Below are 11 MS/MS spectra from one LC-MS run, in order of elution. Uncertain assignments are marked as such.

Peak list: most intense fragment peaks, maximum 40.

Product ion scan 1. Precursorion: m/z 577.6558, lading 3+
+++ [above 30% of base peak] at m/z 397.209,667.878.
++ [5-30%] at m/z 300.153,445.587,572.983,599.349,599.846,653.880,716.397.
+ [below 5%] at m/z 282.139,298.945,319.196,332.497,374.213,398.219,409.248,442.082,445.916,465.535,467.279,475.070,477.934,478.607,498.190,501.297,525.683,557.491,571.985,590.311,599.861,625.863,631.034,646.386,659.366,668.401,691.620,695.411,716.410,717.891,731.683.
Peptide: ARPVSRPAPPPAHPPPS, possible, 60%; alternatively none of these, possible, 40%
Explained peaks: 300.153 -> y3+ | 397.209 -> y4+ | 599.349 -> b12++ | 667.878 -> b13++ | 716.397 -> b14++ | 374.213 -> b7-NH3++ | 409.248 -> b8-H2O++ | 659.366 -> b13-NH3++ | 571.985 -> precursor-NH3+++

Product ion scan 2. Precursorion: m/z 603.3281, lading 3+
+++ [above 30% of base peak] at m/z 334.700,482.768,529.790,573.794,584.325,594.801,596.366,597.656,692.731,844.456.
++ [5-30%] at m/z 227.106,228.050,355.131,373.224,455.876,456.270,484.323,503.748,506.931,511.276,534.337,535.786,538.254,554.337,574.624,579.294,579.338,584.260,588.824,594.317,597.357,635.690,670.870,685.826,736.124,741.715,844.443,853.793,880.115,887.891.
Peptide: RILTGSSEPEAAPAPRR, probable, 90%
Modifications: none
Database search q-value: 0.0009
Explained peaks: 596.366 -> y5+ | 482.768 -> y9++ | 484.323 -> b4+ | 844.456 -> b8+ | 535.786 -> b10++ | 579.338 -> y5-NH3+ | 597.656 -> precursor-NH3+++

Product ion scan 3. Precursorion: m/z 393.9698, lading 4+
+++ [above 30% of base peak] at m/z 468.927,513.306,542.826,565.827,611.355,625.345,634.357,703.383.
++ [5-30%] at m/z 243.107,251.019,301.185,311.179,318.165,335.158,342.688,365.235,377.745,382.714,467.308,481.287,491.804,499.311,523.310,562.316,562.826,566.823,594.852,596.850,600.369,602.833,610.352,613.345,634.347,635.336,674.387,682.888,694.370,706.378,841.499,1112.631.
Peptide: APPGRVAFAAVRSHH, possible, 60%; alternatively none of these, possible, 40%
Explained peaks: 635.336 -> y5+ | 706.378 -> y6+ | 468.927 -> y13+++ | 694.370 -> y13-NH3++

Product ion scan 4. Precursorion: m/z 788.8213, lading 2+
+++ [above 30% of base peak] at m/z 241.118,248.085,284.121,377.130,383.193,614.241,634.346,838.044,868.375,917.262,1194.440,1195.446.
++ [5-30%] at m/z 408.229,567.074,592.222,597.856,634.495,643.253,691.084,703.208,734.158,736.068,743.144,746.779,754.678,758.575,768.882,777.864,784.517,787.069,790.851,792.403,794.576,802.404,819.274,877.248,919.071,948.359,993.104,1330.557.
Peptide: ADPVPEEEEGFEGGD, probable, 90%
Modifications: none
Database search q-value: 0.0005
Explained peaks: 248.085 -> y3+ | 377.130 -> y4+ | 1194.440 -> y11+ | 284.121 -> b3+ | 383.193 -> b4+ | 1195.446 -> y11+ isotope

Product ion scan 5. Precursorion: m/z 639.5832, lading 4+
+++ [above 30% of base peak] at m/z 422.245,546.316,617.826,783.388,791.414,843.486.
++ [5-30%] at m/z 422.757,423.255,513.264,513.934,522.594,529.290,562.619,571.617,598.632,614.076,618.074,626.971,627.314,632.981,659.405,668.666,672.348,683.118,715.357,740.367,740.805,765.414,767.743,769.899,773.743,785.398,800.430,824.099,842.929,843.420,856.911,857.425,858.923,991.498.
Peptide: SPAARVNMEAGTRSHFPSLPQRF-[Amidated], possible, 60%; alternatively none of these, possible, 40%
Explained peaks: 546.316 -> y4+ | 659.405 -> y5+ | 843.486 -> y7+ | 422.245 -> y7++ | 800.430 -> y14++ | 617.826 -> y22++++ | 783.388 -> b15++ | 522.594 -> b15+++ | 856.911 -> b16++ | 571.617 -> b16+++ | 632.981 -> b18+++ | 529.290 -> y4-NH3+ | 618.074 -> y22++++ isotope

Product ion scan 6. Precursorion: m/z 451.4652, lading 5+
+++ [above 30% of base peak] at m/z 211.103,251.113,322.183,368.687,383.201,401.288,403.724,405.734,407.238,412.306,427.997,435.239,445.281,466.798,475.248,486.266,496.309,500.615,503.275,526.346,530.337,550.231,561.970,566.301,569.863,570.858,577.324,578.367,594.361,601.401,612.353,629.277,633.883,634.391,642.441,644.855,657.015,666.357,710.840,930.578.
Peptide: AHLIEKMFQPKNSKSLLLR, probable, 90%
Modifications: none
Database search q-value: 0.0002
Explained peaks: 401.288 -> y3+ | 601.401 -> y5+ | 930.578 -> y8+ | 578.367 -> y10++ | 322.183 -> b3+ | 633.883 -> y11-NH3++

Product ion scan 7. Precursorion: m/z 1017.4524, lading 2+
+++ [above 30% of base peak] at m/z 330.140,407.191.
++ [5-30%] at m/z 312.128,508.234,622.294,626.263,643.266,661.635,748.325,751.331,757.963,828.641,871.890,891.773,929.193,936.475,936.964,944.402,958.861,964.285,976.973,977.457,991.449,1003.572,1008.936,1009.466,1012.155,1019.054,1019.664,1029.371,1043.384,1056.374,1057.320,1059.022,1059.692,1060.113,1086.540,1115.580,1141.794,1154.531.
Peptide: NSQPDTPTDVVEENTPSFG, probable, 90%
Modifications: none
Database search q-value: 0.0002
Explained peaks: 407.191 -> y4+ | 508.234 -> y5+ | 751.331 -> y7+ | 330.140 -> b3+ | 643.266 -> b6+ | 1154.531 -> b11+ | 312.128 -> b3-H2O+ | 1008.936 -> precursor-NH3++

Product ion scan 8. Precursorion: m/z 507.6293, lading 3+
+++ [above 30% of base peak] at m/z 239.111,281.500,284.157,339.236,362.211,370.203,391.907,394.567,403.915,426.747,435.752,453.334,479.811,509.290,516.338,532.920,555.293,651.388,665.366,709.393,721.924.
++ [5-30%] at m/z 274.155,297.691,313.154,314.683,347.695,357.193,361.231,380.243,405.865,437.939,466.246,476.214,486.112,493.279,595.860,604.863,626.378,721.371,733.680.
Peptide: RKSHTFLPKLFF, probable, 90%
Modifications: none
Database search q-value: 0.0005
Explained peaks: 313.154 -> y2+ | 651.388 -> y5+ | 509.290 -> b4+ | 435.752 -> b7++ | 604.863 -> b10++ | 370.203 -> b6-H2O++ | 426.747 -> b7-H2O++ | 595.860 -> b10-H2O++ | 339.236 -> internal-LPK

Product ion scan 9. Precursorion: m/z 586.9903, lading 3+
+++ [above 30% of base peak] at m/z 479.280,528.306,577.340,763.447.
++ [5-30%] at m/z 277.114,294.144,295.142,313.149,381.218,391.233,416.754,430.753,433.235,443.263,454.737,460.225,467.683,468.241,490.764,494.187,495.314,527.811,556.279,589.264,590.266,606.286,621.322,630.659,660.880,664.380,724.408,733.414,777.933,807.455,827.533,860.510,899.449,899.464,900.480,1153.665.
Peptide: VPERAPLPPPVPSQFQ, probable, 90%
Modifications: none
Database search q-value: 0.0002
Explained peaks: 294.144 -> y2+ | 606.286 -> y5+ | 899.464 -> y8+ | 763.447 -> b7+ | 860.510 -> b8+ | 430.753 -> b8++ | 479.280 -> b9++ | 527.811 -> b10++ | 1153.665 -> b11+ | 577.340 -> b11++ | 733.414 -> b14++ | 277.114 -> y2-NH3+ | 589.264 -> y5-NH3+ | 660.880 -> b13-NH3++ | 724.408 -> b14-H2O++ | 295.142 -> internal-PSQ-H2O | 313.149 -> internal-PSQ | 391.233 -> internal-PPPV | 664.380 -> internal-PERAPL

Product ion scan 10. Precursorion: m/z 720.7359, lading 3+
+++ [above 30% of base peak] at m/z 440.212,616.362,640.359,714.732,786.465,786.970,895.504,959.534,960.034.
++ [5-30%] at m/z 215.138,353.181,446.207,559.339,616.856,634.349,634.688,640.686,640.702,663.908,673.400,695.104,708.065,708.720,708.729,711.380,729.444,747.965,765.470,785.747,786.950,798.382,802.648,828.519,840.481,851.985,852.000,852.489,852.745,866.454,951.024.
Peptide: ELQSMNIIPRLKLAKYNE, probable, 90%
Modifications: none
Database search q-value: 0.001
Explained peaks: 616.362 -> y10++ | 729.444 -> y12++ | 786.465 -> y13++ | 851.985 -> y14++ | 895.504 -> y15++ | 959.534 -> y16++ | 951.024 -> y16-NH3++ | 353.181 -> b3-H2O+ | 440.212 -> b4-H2O+ | 798.382 -> b7-H2O+ | 215.138 -> a2+ | 714.732 -> precursor-H2O+++ | 446.207 -> internal-SMNI | 786.970 -> y13++ isotope | 960.034 -> y16++ isotope

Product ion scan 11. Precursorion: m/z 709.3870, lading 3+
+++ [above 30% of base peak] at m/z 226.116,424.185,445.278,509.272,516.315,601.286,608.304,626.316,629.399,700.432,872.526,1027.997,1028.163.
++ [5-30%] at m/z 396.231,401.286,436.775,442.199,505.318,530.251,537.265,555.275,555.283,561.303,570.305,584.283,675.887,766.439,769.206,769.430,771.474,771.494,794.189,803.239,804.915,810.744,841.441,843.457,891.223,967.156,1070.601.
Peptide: ESPQLATLAEDVTAALAKQGL, probable, 90%
Modifications: none
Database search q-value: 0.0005
Explained peaks: 445.278 -> y4+ | 516.315 -> y5+ | 629.399 -> y6+ | 700.432 -> y7+ | 771.474 -> y8+ | 872.526 -> y9+ | 442.199 -> b4+ | 555.275 -> b5+ | 626.316 -> b6+ | 424.185 -> b4-H2O+ | 537.265 -> b5-H2O+ | 608.304 -> b6-H2O+

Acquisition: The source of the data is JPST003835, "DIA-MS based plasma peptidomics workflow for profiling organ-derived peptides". Organism(s): Mus musculus. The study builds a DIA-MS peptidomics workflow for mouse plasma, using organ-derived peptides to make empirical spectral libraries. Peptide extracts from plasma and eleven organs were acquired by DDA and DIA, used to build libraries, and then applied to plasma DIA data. Experimental condition: material: cerebellum; extract: endogenous peptide extract. Data were acquired on peptides that had not been treated with a protease. Data were collected on timsTOF HT.